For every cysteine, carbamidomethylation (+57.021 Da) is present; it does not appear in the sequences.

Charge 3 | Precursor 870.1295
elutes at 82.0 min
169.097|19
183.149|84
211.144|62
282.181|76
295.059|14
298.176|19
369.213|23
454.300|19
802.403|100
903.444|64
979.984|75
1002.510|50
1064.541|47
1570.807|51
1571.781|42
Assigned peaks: [(802.403, "y7+"), (903.444, "y8+"), (1002.510, "y9+"), (1570.807, "y14+"), (979.984, "y18++"), (298.176, "b3+"), (169.097, "internal-AP"), (183.149, "internal-PI-CO"), (211.144, "internal-PI"), (282.181, "internal-PIA"), (369.213, "internal-SPIA")]
Ranked matches:
1. LSPIAPAPGFSPSAAK(+114.04)VTPQIDSSR (90%)
Elemental formula: C115H186N32O37
Calculated monoisotopic mass: 2607.3657 Da
Precursor mass error: +0.4 ppm
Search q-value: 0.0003
Source protein: Krueppel-like factor 10 (KLF10, Q13118)
Protein positions: 341-365
Precursor neutral mass: 2607.367 Da

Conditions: Organism(s): Homo sapiens. Digestion: trypsin. Spectrometer: Q Exactive.